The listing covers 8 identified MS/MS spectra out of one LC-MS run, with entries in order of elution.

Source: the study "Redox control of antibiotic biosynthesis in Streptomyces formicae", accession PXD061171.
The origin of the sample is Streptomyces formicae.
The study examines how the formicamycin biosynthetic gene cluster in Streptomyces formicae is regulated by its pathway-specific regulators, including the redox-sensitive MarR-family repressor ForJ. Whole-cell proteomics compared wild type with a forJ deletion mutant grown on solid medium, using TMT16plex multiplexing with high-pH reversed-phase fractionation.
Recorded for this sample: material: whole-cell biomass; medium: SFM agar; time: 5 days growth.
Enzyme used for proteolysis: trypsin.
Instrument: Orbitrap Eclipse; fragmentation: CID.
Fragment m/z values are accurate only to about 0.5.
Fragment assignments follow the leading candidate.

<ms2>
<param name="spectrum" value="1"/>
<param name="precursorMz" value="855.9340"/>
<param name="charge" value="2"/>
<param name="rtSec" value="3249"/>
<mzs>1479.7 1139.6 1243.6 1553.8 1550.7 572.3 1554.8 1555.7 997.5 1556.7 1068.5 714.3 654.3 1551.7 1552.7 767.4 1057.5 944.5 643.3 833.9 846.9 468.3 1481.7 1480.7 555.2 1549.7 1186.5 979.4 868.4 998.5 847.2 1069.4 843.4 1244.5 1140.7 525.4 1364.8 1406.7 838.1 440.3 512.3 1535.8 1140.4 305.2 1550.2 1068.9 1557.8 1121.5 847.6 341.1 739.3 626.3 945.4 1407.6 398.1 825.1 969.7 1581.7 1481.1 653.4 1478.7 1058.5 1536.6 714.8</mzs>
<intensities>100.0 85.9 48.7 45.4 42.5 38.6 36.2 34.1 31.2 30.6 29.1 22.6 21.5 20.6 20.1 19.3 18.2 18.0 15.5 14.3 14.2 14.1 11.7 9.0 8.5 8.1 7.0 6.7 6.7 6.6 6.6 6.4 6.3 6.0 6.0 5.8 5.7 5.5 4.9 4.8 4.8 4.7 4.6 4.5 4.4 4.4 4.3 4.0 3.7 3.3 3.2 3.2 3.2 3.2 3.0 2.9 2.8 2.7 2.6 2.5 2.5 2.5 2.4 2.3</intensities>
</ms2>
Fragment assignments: 440.3 (a1+) | 468.3 (b1+) | 525.4 (b2+) | 555.2 (y5-NH3+) | 572.3 (y5+) | 643.3 (y6+) | 654.3 (b3+) | 714.3 (y7+) | 767.4 (b4+) | 843.4 (y8+) | 846.9 (prec-H2O++) | 868.4 (b5+) | 944.5 (y9+) | 945.4 (y9+ iso1) | 979.4 (b6-H2O+) | 997.5 (b6+) | 998.5 (b6+ iso1) | 1057.5 (y10+) | 1058.5 (y10+ iso1) | 1068.5 (b7+) | 1121.5 (b8-H2O+) | 1139.6 (b8+) | 1186.5 (y11+) | 1243.6 (y12+) | 1244.5 (y12+ iso1) | 1364.8 (b10+) | 1479.7 (b11+) | 1480.7 (b11+ iso1)
Peptide: [TMTpro]-YGELTEAAPQDGR, 99%
Modified residues: a TMTpro tag on the N-terminus; Calculated mass: 1709.8545 Da; Intensity explained: 61%; Cleavages seen: 10 of 12; Organism: Streptomyces formicae; Stretches of unproven order: P9-Q10, G12-R13

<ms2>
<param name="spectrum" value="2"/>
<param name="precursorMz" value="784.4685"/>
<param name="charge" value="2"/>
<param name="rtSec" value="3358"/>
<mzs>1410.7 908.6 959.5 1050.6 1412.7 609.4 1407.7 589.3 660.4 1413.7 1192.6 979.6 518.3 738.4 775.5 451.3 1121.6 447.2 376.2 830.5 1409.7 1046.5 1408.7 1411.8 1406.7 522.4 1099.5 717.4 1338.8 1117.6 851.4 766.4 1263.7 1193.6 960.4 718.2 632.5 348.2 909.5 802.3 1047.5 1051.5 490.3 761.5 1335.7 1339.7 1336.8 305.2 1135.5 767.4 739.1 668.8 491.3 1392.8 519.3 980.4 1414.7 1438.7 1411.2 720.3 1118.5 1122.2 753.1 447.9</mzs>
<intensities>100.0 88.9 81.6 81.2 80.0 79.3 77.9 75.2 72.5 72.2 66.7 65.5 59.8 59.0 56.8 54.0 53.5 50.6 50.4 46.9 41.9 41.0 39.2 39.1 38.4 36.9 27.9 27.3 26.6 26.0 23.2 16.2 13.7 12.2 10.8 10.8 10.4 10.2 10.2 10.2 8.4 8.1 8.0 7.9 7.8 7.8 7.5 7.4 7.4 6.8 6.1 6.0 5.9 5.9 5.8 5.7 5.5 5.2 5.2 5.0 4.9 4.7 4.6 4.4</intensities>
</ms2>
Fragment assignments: 348.2 (a1+) | 376.2 (b1+) | 447.2 (b2+) | 451.3 (y1+) | 490.3 (a3+) | 518.3 (b3+) | 519.3 (b3+ iso1) | 522.4 (y2+) | 589.3 (b4+) | 609.4 (y3+) | 632.5 (a5+) | 660.4 (b5+) | 717.4 (b6+) | 718.2 (b6+ iso1) | 720.3 (y4-H2O+) | 738.4 (y4+) | 775.5 (prec-H2O++) | 830.5 (b7+) | 851.4 (y5+) | 908.6 (y6+) | 909.5 (y6+ iso1) | 959.5 (b8+) | 960.4 (b8+ iso1) | 979.6 (y7+) | 1046.5 (b9+) | 1047.5 (b9+ iso1) | 1050.6 (y8+) | 1051.5 (y8+ iso1) | 1099.5 (b10-H2O+) | 1117.6 (b10+) | 1118.5 (b10+ iso1) | 1121.6 (y9+) | 1192.6 (y10+) | 1193.6 (y10+ iso1)
Peptide: [TMTpro]-AAAAAGLESAK[TMTpro], 99%
Modified residues: a TMTpro tag on the N-terminus and a TMTpro tag on K11; Calculated mass: 1566.9227 Da; Intensity explained: 67%; Cleavages seen: 10 of 10; Organism: Streptomyces formicae; Stretches of unproven order: none

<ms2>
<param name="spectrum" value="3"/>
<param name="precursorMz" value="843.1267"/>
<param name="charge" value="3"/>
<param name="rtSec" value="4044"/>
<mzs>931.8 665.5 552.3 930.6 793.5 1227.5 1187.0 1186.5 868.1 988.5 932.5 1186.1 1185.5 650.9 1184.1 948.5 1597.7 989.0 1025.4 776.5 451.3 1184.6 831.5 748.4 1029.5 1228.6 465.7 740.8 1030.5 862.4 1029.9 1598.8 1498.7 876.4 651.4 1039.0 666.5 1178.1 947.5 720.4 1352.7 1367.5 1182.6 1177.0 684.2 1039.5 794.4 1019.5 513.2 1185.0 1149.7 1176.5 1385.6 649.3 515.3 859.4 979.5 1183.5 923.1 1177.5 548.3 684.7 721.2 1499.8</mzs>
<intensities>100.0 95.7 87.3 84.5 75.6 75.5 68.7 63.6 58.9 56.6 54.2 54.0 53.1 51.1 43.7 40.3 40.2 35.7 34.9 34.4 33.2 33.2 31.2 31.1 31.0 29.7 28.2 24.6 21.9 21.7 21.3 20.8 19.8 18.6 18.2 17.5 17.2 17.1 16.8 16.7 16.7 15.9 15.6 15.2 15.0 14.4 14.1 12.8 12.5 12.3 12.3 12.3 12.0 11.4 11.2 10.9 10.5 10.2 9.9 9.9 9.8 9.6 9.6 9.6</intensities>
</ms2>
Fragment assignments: 451.3 (y1+) | 465.7 (y5++) | 515.3 (y6++) | 548.3 (b2+) | 552.3 (y2+) | 649.3 (b3+) | 650.9 (y9++) | 665.5 (y3+) | 666.5 (y3+ iso1) | 720.4 (a4+) | 740.8 (b11-H2O++) | 748.4 (b4+) | 793.5 (y4+) | 794.4 (y4+ iso1) | 859.4 (b13-NH3++ or b13-H2O++) | 862.4 (b5+) | 868.1 (b13++) | 923.1 (b14-H2O++) | 930.6 (y5+) | 931.8 (b14++) | 979.5 (b15-H2O++) | 988.5 (b15++) | 1025.4 (b6+) | 1029.5 (y6+) | 1029.9 (b16-H2O++) | 1039.0 (b16++) | 1227.5 (b8+) | 1228.6 (b8+ iso1) | 1385.6 (b10+) | 1498.7 (b11+) | 1499.8 (b11+ iso1) | 1597.7 (b12+) | 1598.8 (b12+ iso1)
Peptide: [TMTpro]-NETVNYSDGTIVHQLTK[TMTpro], 99%
Modified residues: a TMTpro tag on the N-terminus and a TMTpro tag on K17; Calculated mass: 2526.3575 Da; Intensity explained: 59%; Cleavages seen: 13 of 16; Organism: Streptomyces formicae; Stretches of unproven order: N1-E2, S7-D8, G9-T10

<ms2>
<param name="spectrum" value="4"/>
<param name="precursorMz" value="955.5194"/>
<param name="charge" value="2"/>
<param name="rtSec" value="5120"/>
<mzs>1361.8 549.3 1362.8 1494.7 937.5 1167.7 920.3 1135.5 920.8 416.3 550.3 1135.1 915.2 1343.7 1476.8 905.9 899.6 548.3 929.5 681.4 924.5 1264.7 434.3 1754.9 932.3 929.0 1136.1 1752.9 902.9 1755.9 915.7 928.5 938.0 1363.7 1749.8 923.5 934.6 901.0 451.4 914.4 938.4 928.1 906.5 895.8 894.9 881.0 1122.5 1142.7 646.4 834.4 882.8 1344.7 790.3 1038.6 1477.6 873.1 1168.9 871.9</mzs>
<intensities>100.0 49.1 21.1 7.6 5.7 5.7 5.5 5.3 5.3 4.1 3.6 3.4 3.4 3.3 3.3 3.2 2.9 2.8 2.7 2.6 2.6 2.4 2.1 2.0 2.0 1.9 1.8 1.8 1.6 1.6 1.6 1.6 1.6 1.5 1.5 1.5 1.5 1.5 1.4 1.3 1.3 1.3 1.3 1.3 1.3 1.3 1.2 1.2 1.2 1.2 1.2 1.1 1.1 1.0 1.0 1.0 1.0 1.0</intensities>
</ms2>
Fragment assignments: 416.3 (y4+) | 434.3 (b1+) | 549.3 (b2+) | 550.3 (b2+ iso1) | 681.4 (y15++) | 899.6 (y9+) | 1264.7 (y14+) | 1343.7 (y15-H2O+) | 1361.8 (y15+) | 1362.8 (y15+ iso1) | 1494.7 (b13+)
Peptide: [TMTpro]-EDPPGGGPLAALDAGLR, 90%
Modified residues: a TMTpro tag on the N-terminus; Calculated mass: 1909.0230 Da; Intensity explained: 67%; Cleavages seen: 5 of 16; Organism: Streptomyces formicae; Stretches of unproven order: P4-P8, L9-D13, A14-R17

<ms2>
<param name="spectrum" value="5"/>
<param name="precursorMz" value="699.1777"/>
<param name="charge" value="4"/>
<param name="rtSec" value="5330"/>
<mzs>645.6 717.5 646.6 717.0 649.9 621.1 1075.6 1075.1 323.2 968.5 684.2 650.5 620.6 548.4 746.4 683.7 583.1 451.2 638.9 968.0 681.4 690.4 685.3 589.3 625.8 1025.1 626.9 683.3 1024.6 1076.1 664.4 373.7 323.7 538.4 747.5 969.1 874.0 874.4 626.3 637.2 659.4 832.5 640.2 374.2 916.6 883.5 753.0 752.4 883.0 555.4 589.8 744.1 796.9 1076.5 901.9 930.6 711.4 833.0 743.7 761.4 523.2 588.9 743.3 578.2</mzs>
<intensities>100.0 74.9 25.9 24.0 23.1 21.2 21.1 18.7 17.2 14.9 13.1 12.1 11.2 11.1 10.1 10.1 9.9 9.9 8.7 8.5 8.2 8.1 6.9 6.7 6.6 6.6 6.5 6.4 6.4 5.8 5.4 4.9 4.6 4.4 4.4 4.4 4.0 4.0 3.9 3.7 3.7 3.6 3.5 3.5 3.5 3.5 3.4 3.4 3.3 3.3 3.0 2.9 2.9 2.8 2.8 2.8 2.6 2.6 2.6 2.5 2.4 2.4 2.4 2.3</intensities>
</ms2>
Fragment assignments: 323.2 (y3++) | 451.2 (y1+) | 548.4 (y2+) | 645.6 (y3+) | 646.6 (y3+ iso1) | 746.4 (y4+) | 883.0 (b11++) | 916.6 (y6+) | 968.5 (b13++) | 1075.6 (b15++)
Peptide: [TMTpro]-LK[TMTpro]EQVDATVATLGITPPK[TMTpro], 99%
Modified residues: a TMTpro tag on the N-terminus, a TMTpro tag on K2 and a TMTpro tag on K18; Calculated mass: 2792.6833 Da; Intensity explained: 35%; Cleavages seen: 7 of 17; Organism: Streptomyces formicae; Stretches of unproven order: L1-T11

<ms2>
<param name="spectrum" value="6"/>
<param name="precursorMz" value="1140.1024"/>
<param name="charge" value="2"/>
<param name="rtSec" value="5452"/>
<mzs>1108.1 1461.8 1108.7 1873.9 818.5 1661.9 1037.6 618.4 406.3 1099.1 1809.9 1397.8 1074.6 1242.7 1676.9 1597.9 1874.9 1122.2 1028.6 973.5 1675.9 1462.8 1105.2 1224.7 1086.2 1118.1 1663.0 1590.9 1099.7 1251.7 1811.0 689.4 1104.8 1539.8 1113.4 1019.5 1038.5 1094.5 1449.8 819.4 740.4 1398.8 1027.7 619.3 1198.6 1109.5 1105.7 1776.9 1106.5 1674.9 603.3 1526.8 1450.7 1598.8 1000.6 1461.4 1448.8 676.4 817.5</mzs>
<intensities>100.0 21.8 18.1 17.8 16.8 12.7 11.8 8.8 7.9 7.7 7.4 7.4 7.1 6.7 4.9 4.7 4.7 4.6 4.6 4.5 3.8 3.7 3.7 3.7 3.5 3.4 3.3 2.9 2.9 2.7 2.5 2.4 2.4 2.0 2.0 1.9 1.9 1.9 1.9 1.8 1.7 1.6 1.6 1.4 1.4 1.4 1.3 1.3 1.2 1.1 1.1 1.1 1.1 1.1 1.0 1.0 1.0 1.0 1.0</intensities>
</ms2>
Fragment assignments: 406.3 (b1+) | 618.4 (b3+) | 619.3 (b3+ iso1) | 689.4 (b4+) | 740.4 (y6+) | 818.5 (b5+) | 819.4 (b5+ iso1) | 1019.5 (y9-H2O+) | 1028.6 (b7+) | 1037.6 (y9+) | 1038.5 (y9+ iso1) | 1224.7 (b9-H2O+) | 1242.7 (b9+) | 1251.7 (y11+) | 1461.8 (y13+) | 1462.8 (y13+ iso1) | 1539.8 (b12+) | 1590.9 (y14+) | 1661.9 (y15+) | 1663.0 (y15+ iso1) | 1811.0 (b15+) | 1873.9 (y17+) | 1874.9 (y17+ iso1)
Peptide: [TMTpro]-TPDAEPLLTPAEVATM[Oxidation]FR, 99%
Modified residues: a TMTpro tag on the N-terminus and oxidation on M16; Calculated mass: 2278.1840 Da; Intensity explained: 41%; Cleavages seen: 8 of 17; Organism: Streptomyces formicae; Stretches of unproven order: P2-D3, P6-L7, L8-T9, P10-E12, V13-T15, M16-R18

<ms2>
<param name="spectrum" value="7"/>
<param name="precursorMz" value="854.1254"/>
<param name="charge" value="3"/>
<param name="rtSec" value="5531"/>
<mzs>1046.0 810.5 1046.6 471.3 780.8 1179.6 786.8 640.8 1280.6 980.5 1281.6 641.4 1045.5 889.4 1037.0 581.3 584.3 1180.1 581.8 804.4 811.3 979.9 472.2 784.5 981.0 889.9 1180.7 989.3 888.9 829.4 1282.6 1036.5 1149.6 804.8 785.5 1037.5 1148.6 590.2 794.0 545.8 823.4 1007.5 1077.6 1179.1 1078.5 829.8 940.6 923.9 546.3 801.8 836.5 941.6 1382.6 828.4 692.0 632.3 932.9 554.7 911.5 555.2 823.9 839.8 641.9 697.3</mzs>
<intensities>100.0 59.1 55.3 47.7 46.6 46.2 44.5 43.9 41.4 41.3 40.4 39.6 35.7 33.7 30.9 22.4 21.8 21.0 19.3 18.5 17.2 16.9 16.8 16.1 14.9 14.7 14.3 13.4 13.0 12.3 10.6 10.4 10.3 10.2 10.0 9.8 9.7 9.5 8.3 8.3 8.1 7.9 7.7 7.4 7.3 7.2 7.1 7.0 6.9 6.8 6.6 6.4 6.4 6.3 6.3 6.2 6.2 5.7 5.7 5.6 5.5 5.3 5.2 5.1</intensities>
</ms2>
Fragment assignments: 471.3 (y6+) | 472.2 (y6+ iso1) | 581.3 (b2+) | 584.3 (y7+) | 697.3 (y8+) | 784.5 (y9+) | 785.5 (y9+ iso1) | 801.8 (b13-H2O++) | 889.4 (b15++) | 940.6 (y11+) | 979.9 (b17-H2O++) | 989.3 (b17++) | 1007.5 (b6+) | 1036.5 (b18-H2O++) | 1046.0 (b18++) | 1179.1 (b21++) | 1179.6 (b8+) | 1280.6 (y15+ or b9+)
Peptide: [TMTpro]-FEQGLQTATPDGAGVSIIPAVAGG, 90%
Modified residues: a TMTpro tag on the N-terminus; Calculated mass: 2559.3505 Da; Intensity explained: 36%; Cleavages seen: 9 of 23; Organism: Streptomyces formicae; Stretches of unproven order: F1-E2, Q3-Q6, T7-A8, T9-A13, G14-V15, P19-V21, A22-G24

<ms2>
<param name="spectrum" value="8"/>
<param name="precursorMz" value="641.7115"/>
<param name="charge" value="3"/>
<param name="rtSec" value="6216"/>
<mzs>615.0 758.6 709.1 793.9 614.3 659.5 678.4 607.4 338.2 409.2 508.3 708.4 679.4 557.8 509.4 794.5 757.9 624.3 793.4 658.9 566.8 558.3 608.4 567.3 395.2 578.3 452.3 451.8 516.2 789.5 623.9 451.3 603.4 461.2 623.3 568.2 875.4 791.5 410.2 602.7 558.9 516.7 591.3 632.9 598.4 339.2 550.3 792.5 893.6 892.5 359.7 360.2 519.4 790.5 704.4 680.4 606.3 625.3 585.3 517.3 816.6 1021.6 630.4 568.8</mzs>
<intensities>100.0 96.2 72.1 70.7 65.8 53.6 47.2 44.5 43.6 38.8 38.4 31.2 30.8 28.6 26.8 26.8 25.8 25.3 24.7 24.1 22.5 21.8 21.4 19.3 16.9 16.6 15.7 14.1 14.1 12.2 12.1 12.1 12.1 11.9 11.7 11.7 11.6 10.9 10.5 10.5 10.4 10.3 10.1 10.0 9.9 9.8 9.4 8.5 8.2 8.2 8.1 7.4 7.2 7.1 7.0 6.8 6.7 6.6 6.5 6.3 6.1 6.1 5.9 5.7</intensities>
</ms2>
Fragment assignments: 338.2 (y2+) | 409.2 (y3+) | 410.2 (y3+ iso1) | 508.3 (y4+) | 519.4 (b2+) | 566.8 (b8++) | 603.4 (y11++) | 607.4 (y5+) | 608.4 (y5+ iso1) | 614.3 (b9-H2O++) | 623.9 (b9++) | 658.9 (b10++) | 678.4 (y6+) | 708.4 (b11++) | 757.9 (b12++) | 789.5 (b5+) | 790.5 (b5+ iso1) | 791.5 (y7+) | 793.9 (b13++) | 892.5 (y8+) | 1021.6 (y9+)
Peptide: [TMTpro]-LTQAALETLAVVAYR, 99%
Modified residues: a TMTpro tag on the N-terminus; Calculated mass: 1922.1162 Da; Intensity explained: 40%; Cleavages seen: 11 of 14; Stretches of unproven order: L1-T2, Q3-A4, Y14-R15